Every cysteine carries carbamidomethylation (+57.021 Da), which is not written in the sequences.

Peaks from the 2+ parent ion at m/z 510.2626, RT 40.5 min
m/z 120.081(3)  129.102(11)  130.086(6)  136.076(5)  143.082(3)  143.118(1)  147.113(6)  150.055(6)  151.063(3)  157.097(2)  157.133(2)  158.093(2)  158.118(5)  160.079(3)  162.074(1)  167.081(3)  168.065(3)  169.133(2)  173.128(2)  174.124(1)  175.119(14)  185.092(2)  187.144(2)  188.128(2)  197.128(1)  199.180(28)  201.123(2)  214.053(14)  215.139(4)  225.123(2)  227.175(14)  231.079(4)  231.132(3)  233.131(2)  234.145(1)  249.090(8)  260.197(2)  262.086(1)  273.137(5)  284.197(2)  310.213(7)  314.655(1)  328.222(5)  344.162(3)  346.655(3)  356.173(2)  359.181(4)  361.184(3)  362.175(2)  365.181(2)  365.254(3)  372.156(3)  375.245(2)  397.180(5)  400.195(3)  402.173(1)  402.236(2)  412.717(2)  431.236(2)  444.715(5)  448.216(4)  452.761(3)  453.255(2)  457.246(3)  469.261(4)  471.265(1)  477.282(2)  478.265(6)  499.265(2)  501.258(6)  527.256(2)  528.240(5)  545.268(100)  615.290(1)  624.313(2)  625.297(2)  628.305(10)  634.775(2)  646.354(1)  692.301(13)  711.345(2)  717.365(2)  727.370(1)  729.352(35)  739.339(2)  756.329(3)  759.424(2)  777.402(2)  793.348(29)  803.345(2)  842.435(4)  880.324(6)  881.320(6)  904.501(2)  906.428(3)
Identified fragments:
y1 +R	175.12
y3 +GE	361.18
y4 +S	448.22
y5 +P	545.27
y5²⁺	273.14
y6 +M(ox)	692.30
y6²⁺	346.66
y7 +T	793.35
y7²⁺	397.18
y8 +L	906.43
b2 +LL	227.18
b3 +T	328.22
y1-NH3	158.09
y5-H2O	527.26
y5-NH3	528.24
y6-CH4SO	628.31
y6-CH4SO²⁺	314.66
y7-CH4SO	729.35
y7-CH4SO²⁺	365.18
y8-CH4SO	842.44
y8-H2O²⁺	444.72
b3-H2O	310.21
b4-H2O	457.25
a2	199.18
prec-CH4SO²⁺	478.27
prec-H2O²⁺	501.26
int(PS-CO)	157.10
int(PS-H2O)	167.08
int(PS)	185.09
int(LT-CO)	187.14
int(LT-H2O)	197.13
int(LT)	215.14
int(TM(ox)-H2O)	231.08
int(TM(ox))	249.09
int(LTM(ox)-H2O)	344.16
int(LTM(ox))	362.18
Best match: LLTM(ox)PSGER
Confidence: 99%
Alternatives: none in contention
Modifications: oxidation on M4; Molecular formula: C42H74N12O15S; Intensity explained: 67%; Organism: Homo sapiens

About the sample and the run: Sample source (organism): Homo sapiens. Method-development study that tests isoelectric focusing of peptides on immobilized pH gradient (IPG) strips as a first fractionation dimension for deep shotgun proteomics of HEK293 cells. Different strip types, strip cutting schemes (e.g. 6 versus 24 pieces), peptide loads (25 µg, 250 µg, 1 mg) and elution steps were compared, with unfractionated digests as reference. The sample: run type: fraction series; strain: HEK293; material: cells; dose: 250 µg peptide; fraction: 05. Proteolytic enzyme: trypsin. The peptide ions were fragmented by HCD.